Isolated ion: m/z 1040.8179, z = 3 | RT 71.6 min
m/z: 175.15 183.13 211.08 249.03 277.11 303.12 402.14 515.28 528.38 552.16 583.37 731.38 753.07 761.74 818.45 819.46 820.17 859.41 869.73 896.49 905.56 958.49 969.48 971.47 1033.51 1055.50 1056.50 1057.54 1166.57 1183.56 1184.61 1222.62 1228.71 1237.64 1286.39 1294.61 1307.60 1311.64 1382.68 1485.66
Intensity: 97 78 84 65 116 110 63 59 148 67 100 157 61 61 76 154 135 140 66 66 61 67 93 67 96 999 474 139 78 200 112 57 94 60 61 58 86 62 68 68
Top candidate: FEFQPHM[+15.9949]GDMASQLCAQQPVQSELVQR
Assignment confidence: 0.55
Close rivals: FEFQPHMGDM[+15.9949]ASQLCAQQPVQSELVQR (0.45)
Protein: SLIT-ROBO Rho GTPase-activating protein 2 (Srgap2, Q91Z67)
Location: 343-369
Observed mass: 3119.432 Da
Labelled peaks (top candidate): y9 at 1055.50, y9 M+1 at 1056.50, y10 at 1183.56, y6 at 731.38, y9 2+ at 528.38, y7 at 859.41, b2 at 277.11, y10 M+1 at 1184.61, y2 at 303.12, y1 at 175.15, b18 2+ at 1033.51, b17 2+ at 969.48, b11 at 1307.60, y10-NH3 at 1166.57, b14 2+ at 818.45, y13 at 1485.66, y12 at 1382.68, y8 at 958.49, b4 at 552.16, b16-H2O 2+ at 896.49, b15 2+ at 869.73, a2 at 249.03, y3 at 402.14, y11 at 1311.64, b13 2+ at 761.74, b16 2+ at 905.56, y4 at 515.28

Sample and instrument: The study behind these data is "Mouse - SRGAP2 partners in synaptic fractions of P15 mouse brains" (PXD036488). Source species: Mus musculus. The sample: strain: Swiss; material: brain synaptic membrane fraction; time: postnatal day 15; extract: co-immunoprecipitation, on-bead tryptic digest. Digestion protease: trypsin. Run on Orbitrap Fusion, fragmented with HCD. Expect fragment mass errors of up to 0.5 m/z.